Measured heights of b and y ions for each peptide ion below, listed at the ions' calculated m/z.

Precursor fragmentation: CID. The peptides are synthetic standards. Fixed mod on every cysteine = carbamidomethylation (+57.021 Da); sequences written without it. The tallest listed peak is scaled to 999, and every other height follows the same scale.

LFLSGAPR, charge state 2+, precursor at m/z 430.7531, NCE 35
- pic 175.119 / 4 [y1]
- pic 200.619 / 1 [y4^2+]
- pic 244.135 / 1 [y5^2+]
- pic 261.160 / 607 [b2]
- pic 272.172 / 48 [y2]
- pic 300.677 / 67 [y6^2+]
- pic 343.209 / 43 [y3]
- pic 374.211 / 271 [y7^2+]
- pic 374.244 / 271 [b3]
- pic 400.230 / 273 [y4]
- pic 461.276 / 118 [b4]
- pic 487.262 / 565 [y5]
- pic 518.297 / 23 [b5]
- pic 589.334 / 34 [b6]
- pic 600.346 / 999 [y6]
- pic 686.387 / 3 [b7]
- pic 747.415 / 35 [y7]

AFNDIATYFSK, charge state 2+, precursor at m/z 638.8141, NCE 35
- pic 219.113 / 65 [b2]
- pic 234.145 / 49 [y2]
- pic 333.156 / 30 [b3]
- pic 358.684 / 1 [y6^2+]
- pic 381.213 / 133 [y3]
- pic 415.226 / 4 [y7^2+]
- pic 448.183 / 161 [b4]
- pic 472.740 / 2 [y8^2+]
- pic 529.761 / 78 [y9^2+]
- pic 544.277 / 298 [y4]
- pic 561.267 / 364 [b5]
- pic 603.295 / 54 [y10^2+]
- pic 632.304 / 18 [b6]
- pic 645.324 / 210 [y5]
- pic 716.361 / 999 [y6]
- pic 733.352 / 67 [b7]
- pic 829.445 / 200 [y7]
- pic 896.415 / 61 [b8]
- pic 944.472 / 176 [y8]
- pic 1043.483 / 59 [b9]
- pic 1058.515 / 451 [y9]
- pic 1130.515 / 25 [b10]
- pic 1205.584 / 1 [y10]

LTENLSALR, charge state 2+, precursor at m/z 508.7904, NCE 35
- pic 223.640 / 2 [y4^2+]
- pic 337.203 / 2 [y6^2+]
- pic 344.182 / 28 [b3]
- pic 359.240 / 279 [y3]
- pic 446.272 / 999 [y4]
- pic 452.248 / 4 [y8^2+]
- pic 458.225 / 114 [b4]
- pic 559.356 / 223 [y5]
- pic 571.309 / 265 [b5]
- pic 658.341 / 55 [b6]
- pic 673.399 / 419 [y6]
- pic 729.378 / 31 [b7]
- pic 802.442 / 932 [y7]
- pic 842.462 / 57 [b8]
- pic 903.489 / 145 [y8]

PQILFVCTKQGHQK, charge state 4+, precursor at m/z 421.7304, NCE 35
- pic 138.082 / 3 [y3^3+]
- pic 138.089 / 3 [y2^2+]
- pic 147.113 / 29 [y1]
- pic 157.089 / 11 [y4^3+]
- pic 226.119 / 154 [b2]
- pic 235.130 / 10 [y4^2+]
- pic 242.473 / 12 [y6^3+]
- pic 275.171 / 21 [y2]
- pic 276.156 / 19 [y7^3+]
- pic 299.159 / 13 [y5^2+]
- pic 329.499 / 172 [y8^3+]
- pic 339.203 / 184 [b3]
- pic 362.522 / 211 [y9^3+]
- pic 411.545 / 91 [y10^3+]
- pic 412.230 / 479 [y3]
- pic 413.730 / 373 [y7^2+]
- pic 449.240 / 47 [y11^3+]
- pic 452.287 / 307 [b4]
- pic 469.252 / 43 [y4]
- pic 470.583 / 30 [b12^3+]
- pic 486.934 / 111 [y12^3+]
- pic 493.745 / 999 [y8^2+]
- pic 513.270 / 91 [b13^3+]
- pic 529.621 / 58 [y13^3+]
- pic 543.280 / 673 [y9^2+]
- pic 544.302 / 151 [b9^2+]
- pic 597.310 / 42 [y5]
- pic 599.355 / 547 [b5]
- pic 608.331 / 26 [b10^2+]
- pic 616.814 / 447 [y10^2+]
- pic 636.842 / 8 [b11^2+]
- pic 673.356 / 53 [y11^2+]
- pic 698.424 / 68 [b6]
- pic 705.372 / 12 [b12^2+]
- pic 725.405 / 8 [y6]
- pic 729.898 / 7 [y12^2+]
- pic 826.453 / 11 [y7]
- pic 858.454 / 7 [b7]
- pic 959.502 / 2 [b8]
- pic 986.484 / 1 [y8]

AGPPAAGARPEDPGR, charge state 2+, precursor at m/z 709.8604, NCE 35
- pic 226.119 / 4 [b3]
- pic 232.140 / 3 [y2]
- pic 323.171 / 3 [b4]
- pic 329.193 / 533 [y3]
- pic 375.206 / 1 [b9^2+]
- pic 394.208 / 3 [b5]
- pic 444.220 / 12 [y4]
- pic 449.230 / 2 [y8^2+]
- pic 465.246 / 11 [b6]
- pic 477.741 / 4 [y9^2+]
- pic 488.254 / 4 [b11^2+]
- pic 513.260 / 4 [y10^2+]
- pic 522.267 / 3 [b7]
- pic 573.263 / 5 [y5]
- pic 593.304 / 4 [b8]
- pic 594.294 / 3 [b13^2+]
- pic 597.305 / 4 [y12^2+]
- pic 645.831 / 23 [y13^2+]
- pic 670.315 / 30 [y6]
- pic 674.342 / 21 [y14^2+]
- pic 749.405 / 15 [b9]
- pic 846.458 / 2 [b10]
- pic 897.454 / 3 [y8]
- pic 954.475 / 2 [y9]
- pic 975.501 / 41 [b11]
- pic 1025.512 / 2 [y10]
- pic 1090.528 / 999 [b12]
- pic 1096.549 / 1 [y11]
- pic 1187.580 / 2 [b13]
- pic 1193.602 / 2 [y12]
- pic 1244.602 / 10 [b14]
- pic 1290.655 / 3 [y13]

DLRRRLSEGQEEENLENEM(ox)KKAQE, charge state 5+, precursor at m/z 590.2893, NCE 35
- pic 181.112 / 2 [b4^3+]
- pic 193.113 / 1 [b3^2+]
- pic 229.118 / 6 [b2]
- pic 233.145 / 4 [b5^3+]
- pic 238.129 / 1 [y4^2+]
- pic 250.799 / 19 [y6^3+]
- pic 270.840 / 3 [b6^3+]
- pic 271.164 / 3 [b4^2+]
- pic 276.119 / 11 [y2]
- pic 293.813 / 4 [y7^3+]
- pic 299.851 / 5 [b7^3+]
- pic 302.177 / 4 [y5^2+]
- pic 342.865 / 11 [b8^3+]
- pic 347.156 / 5 [y3]
- pic 349.214 / 6 [b5^2+]
- pic 361.872 / 12 [b9^3+]
- pic 374.841 / 2 [y9^3+]
- pic 375.694 / 21 [y6^2+]
- pic 385.219 / 4 [b3]
- pic 404.558 / 280 [b10^3+]
- pic 412.536 / 26 [y10^3+]
- pic 440.216 / 20 [y7^2+]
- pic 447.573 / 464 [b11^3+]
- pic 449.272 / 15 [b7^2+]
- pic 450.550 / 29 [y11^3+]
- pic 475.251 / 40 [y4]
- pic 490.587 / 999 [b12^3+]
- pic 493.565 / 9 [y12^3+]
- pic 497.237 / 96 [y8^2+]
- pic 513.794 / 44 [b8^2+]
- pic 533.601 / 861 [b13^3+]
- pic 536.579 / 37 [y13^3+]
- pic 541.320 / 60 [b4]
- pic 542.305 / 70 [b9^2+]
- pic 561.758 / 412 [y9^2+]
- pic 603.346 / 31 [y5]
- pic 606.334 / 152 [b10^2+]
- pic 609.310 / 199 [b15^3+]
- pic 618.300 / 191 [y10^2+]
- pic 622.279 / 8 [y15^3+]
- pic 641.286 / 30 [y16^3+]
- pic 652.324 / 53 [b16^3+]
- pic 670.855 / 94 [b11^2+]
- pic 675.322 / 352 [y11^2+]
- pic 690.338 / 21 [b17^3+]
- pic 697.422 / 16 [b5]
- pic 713.311 / 31 [y18^3+]
- pic 733.353 / 29 [b18^3+]
- pic 735.376 / 154 [b12^2+]
- pic 739.843 / 549 [y12^2+]
- pic 750.381 / 21 [y6]
- pic 782.364 / 15 [b19^3+]
- pic 799.898 / 56 [b13^2+]
- pic 804.365 / 213 [y13^2+]
- pic 810.506 / 54 [b6]
- pic 855.073 / 12 [y21^3+]
- pic 856.919 / 40 [b14^2+]
- pic 867.761 / 6 [b21^3+]
- pic 868.886 / 119 [y14^2+]
- pic 879.424 / 5 [y7]
- pic 891.440 / 5 [b22^3+]
- pic 897.538 / 5 [b7]
- pic 907.107 / 3 [y22^3+]
- pic 913.461 / 3 [b15^2+]
- pic 944.802 / 2 [y23^3+]
- pic 961.426 / 16 [y16^2+]
- pic 993.467 / 5 [y8]
- pic 1026.580 / 1 [b8]
- pic 1069.463 / 1 [y18^2+]
- pic 1083.602 / 1 [b9]
- pic 1099.525 / 1 [b18^2+]
- pic 1122.510 / 1 [y9]
- pic 1235.594 / 1 [y10]
- pic 1237.090 / 1 [b20^2+]
- pic 1301.138 / 1 [b21^2+]

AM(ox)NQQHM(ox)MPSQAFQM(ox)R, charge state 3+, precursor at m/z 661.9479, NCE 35
- pic 219.080 / 40 [b2]
- pic 299.144 / 17 [y4^2+]
- pic 322.154 / 24 [y2]
- pic 333.123 / 36 [b3]
- pic 334.663 / 19 [y5^2+]
- pic 363.653 / 15 [b6^2+]
- pic 437.171 / 71 [b7^2+]
- pic 442.208 / 11 [y7^2+]
- pic 450.213 / 145 [y3]
- pic 461.181 / 47 [b4]
- pic 490.735 / 424 [y8^2+]
- pic 502.691 / 160 [b8^2+]
- pic 551.217 / 57 [b9^2+]
- pic 556.255 / 63 [y9^2+]
- pic 589.240 / 92 [b5]
- pic 594.733 / 179 [b10^2+]
- pic 597.281 / 366 [y4]
- pic 629.773 / 161 [y10^2+]
- pic 668.318 / 145 [y5]
- pic 694.281 / 207 [b12^2+]
- pic 698.302 / 120 [y11^2+]
- pic 726.299 / 53 [b6]
- pic 762.331 / 92 [y12^2+]
- pic 767.815 / 84 [b13^2+]
- pic 796.377 / 240 [y6]
- pic 826.361 / 61 [y13^2+]
- pic 831.845 / 26 [b14^2+]
- pic 873.334 / 27 [b7]
- pic 883.382 / 999 [y14^2+]
- pic 883.409 / 999 [y7]
- pic 905.362 / 30 [b15^2+]
- pic 980.462 / 371 [y8]
- pic 1004.375 / 337 [b8]
- pic 1101.427 / 3 [b9]
- pic 1111.502 / 14 [y9]
- pic 1188.459 / 13 [b10]
- pic 1258.538 / 4 [y10]
- pic 1316.518 / 3 [b11]
- pic 1387.555 / 5 [b12]
- pic 1395.597 / 2 [y11]
- pic 1534.624 / 1 [b13]

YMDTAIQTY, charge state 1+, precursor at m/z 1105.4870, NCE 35
- pic 410.138 / 130 [b3]
- pic 411.187 / 82 [y3]
- pic 511.186 / 76 [b4]
- pic 524.271 / 95 [y4]
- pic 582.223 / 311 [b5]
- pic 595.309 / 41 [y5]
- pic 695.307 / 999 [b6]
- pic 696.356 / 60 [y6]
- pic 811.383 / 105 [y7]
- pic 823.365 / 724 [b7]
- pic 924.413 / 896 [b8]
- pic 942.424 / 20 [y8]

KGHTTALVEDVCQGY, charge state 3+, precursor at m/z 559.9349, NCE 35
- pic 162.095 / 1 [b3^2+]
- pic 182.081 / 271 [y1]
- pic 186.124 / 10 [b2]
- pic 239.103 / 97 [y2]
- pic 263.143 / 10 [b5^2+]
- pic 323.183 / 11 [b3]
- pic 355.203 / 41 [b7^2+]
- pic 367.161 / 46 [y3]
- pic 404.737 / 84 [b8^2+]
- pic 424.230 / 37 [b4]
- pic 469.259 / 596 [b9^2+]
- pic 525.278 / 89 [b5]
- pic 526.772 / 97 [b10^2+]
- pic 527.192 / 273 [y4]
- pic 576.306 / 110 [b11^2+]
- pic 596.315 / 41 [b6]
- pic 626.260 / 52 [y5]
- pic 656.322 / 299 [b12^2+]
- pic 709.399 / 73 [b7]
- pic 720.351 / 661 [b13^2+]
- pic 741.287 / 58 [y6]
- pic 748.862 / 999 [b14^2+]
- pic 775.351 / 226 [y14^2+]
- pic 808.468 / 89 [b8]
- pic 870.330 / 28 [y7]
- pic 937.510 / 198 [b9]
- pic 969.398 / 10 [y8]
- pic 1052.537 / 8 [b10]
- pic 1151.605 / 9 [b11]
- pic 1153.519 / 3 [y10]

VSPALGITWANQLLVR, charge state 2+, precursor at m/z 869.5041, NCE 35
- pic 274.187 / 44 [y2]
- pic 284.160 / 2 [b3]
- pic 355.198 / 9 [b4]
- pic 387.271 / 87 [y3]
- pic 468.282 / 96 [b5]
- pic 500.290 / 114 [y8^2+]
- pic 500.355 / 114 [y4]
- pic 525.303 / 33 [b6]
- pic 607.356 / 41 [y10^2+]
- pic 628.414 / 47 [y5]
- pic 638.387 / 216 [b7]
- pic 692.409 / 60 [y12^2+]
- pic 727.928 / 22 [y13^2+]
- pic 739.435 / 116 [b8]
- pic 742.457 / 270 [y6]
- pic 776.454 / 999 [y14^2+]
- pic 813.494 / 344 [y7]
- pic 819.970 / 38 [y15^2+]
- pic 925.514 / 161 [b9]
- pic 996.551 / 168 [b10]
- pic 999.573 / 288 [y8]
- pic 1100.621 / 506 [y9]
- pic 1110.594 / 24 [b11]
- pic 1213.705 / 76 [y10]
- pic 1238.653 / 77 [b12]
- pic 1270.727 / 248 [y11]
- pic 1351.737 / 98 [b13]
- pic 1383.811 / 38 [y12]
- pic 1464.821 / 87 [b14]
- pic 1551.901 / 2 [y14]
- pic 1563.889 / 137 [b15]

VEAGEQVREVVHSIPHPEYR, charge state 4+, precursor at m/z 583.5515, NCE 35
- pic 169.595 / 9 [y2^2+]
- pic 175.119 / 39 [y1]
- pic 229.118 / 293 [b2]
- pic 234.116 / 29 [y3^2+]
- pic 234.450 / 29 [y5^3+]
- pic 282.642 / 81 [y4^2+]
- pic 300.155 / 56 [b3]
- pic 304.496 / 11 [y7^3+]
- pic 333.507 / 25 [y8^3+]
- pic 338.182 / 133 [y2]
- pic 351.172 / 48 [y5^2+]
- pic 357.177 / 85 [b4]
- pic 379.193 / 111 [y9^3+]
- pic 412.216 / 154 [y10^3+]
- pic 435.227 / 209 [b8^2+]
- pic 445.233 / 92 [b12^3+]
- pic 445.239 / 92 [y11^3+]
- pic 456.240 / 129 [y7^2+]
- pic 467.225 / 52 [y3]
- pic 486.219 / 64 [b5]
- pic 488.253 / 44 [y12^3+]
- pic 499.749 / 225 [b9^2+]
- pic 499.756 / 225 [y8^2+]
- pic 511.939 / 132 [b14^3+]
- pic 540.286 / 251 [y13^3+]
- pic 544.290 / 85 [b15^3+]
- pic 549.283 / 240 [b10^2+]
- pic 564.278 / 539 [y4]
- pic 568.286 / 286 [y9^2+]
- pic 573.309 / 246 [y14^3+]
- pic 589.976 / 38 [b16^3+]
- pic 598.817 / 61 [b11^2+]
- pic 614.278 / 70 [b6]
- pic 617.820 / 107 [y10^2+]
- pic 622.327 / 63 [b17^3+]
- pic 659.010 / 157 [y16^3+]
- pic 665.341 / 131 [b18^3+]
- pic 667.347 / 95 [b12^2+]
- pic 667.354 / 95 [y11^2+]
- pic 701.337 / 999 [y5]
- pic 701.696 / 999 [y18^3+]
- pic 710.863 / 250 [b13^2+]
- pic 713.346 / 70 [b7]
- pic 719.696 / 114 [b19^3+]
- pic 731.875 / 162 [y12^2+]
- pic 744.710 / 337 [y19^3+]
- pic 767.405 / 119 [b14^2+]
- pic 798.389 / 271 [y6]
- pic 815.931 / 41 [b15^2+]
- pic 859.460 / 17 [y14^2+]
- pic 869.448 / 33 [b8]
- pic 884.460 / 164 [b16^2+]
- pic 911.473 / 17 [y7]
- pic 923.490 / 67 [y15^2+]
- pic 932.987 / 15 [b17^2+]
- pic 997.508 / 15 [b18^2+]
- pic 998.490 / 90 [b9]
- pic 998.505 / 90 [y8]
- pic 1016.522 / 22 [y17^2+]
- pic 1079.040 / 3 [b19^2+]
- pic 1097.559 / 18 [b10]
- pic 1116.561 / 4 [y19^2+]
- pic 1135.564 / 17 [y9]
- pic 1196.627 / 13 [b11]
- pic 1234.633 / 2 [y10]
- pic 1333.701 / 6 [y11]

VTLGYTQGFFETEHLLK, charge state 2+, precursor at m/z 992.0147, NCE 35
- pic 314.207 / 2 [b3]
- pic 371.229 / 19 [b4]
- pic 373.281 / 43 [y3]
- pic 508.774 / 4 [y8^2+]
- pic 510.340 / 133 [y4]
- pic 534.292 / 38 [b5]
- pic 582.308 / 21 [y9^2+]
- pic 610.819 / 18 [y10^2+]
- pic 635.340 / 24 [b6]
- pic 639.382 / 73 [y5]
- pic 674.848 / 23 [y11^2+]
- pic 725.372 / 93 [y12^2+]
- pic 740.430 / 238 [y6]
- pic 763.398 / 59 [b7]
- pic 805.878 / 27 [b14^2+]
- pic 806.904 / 114 [y13^2+]
- pic 820.420 / 38 [b8]
- pic 835.415 / 375 [y14^2+]
- pic 869.473 / 251 [y7]
- pic 891.957 / 590 [y15^2+]
- pic 918.962 / 23 [b16^2+]
- pic 942.481 / 102 [y16^2+]
- pic 967.488 / 42 [b9]
- pic 1016.541 / 507 [y8]
- pic 1114.557 / 23 [b10]
- pic 1163.609 / 259 [y9]
- pic 1220.631 / 999 [y10]
- pic 1243.599 / 36 [b11]
- pic 1344.647 / 11 [b12]
- pic 1348.690 / 285 [y11]
- pic 1449.737 / 585 [y12]
- pic 1473.690 / 24 [b13]
- pic 1610.749 / 59 [b14]
- pic 1612.801 / 73 [y13]
- pic 1669.822 / 96 [y14]
- pic 1723.833 / 78 [b15]
- pic 1782.906 / 22 [y15]
- pic 1836.917 / 55 [b16]
- pic 1883.954 / 1 [y16]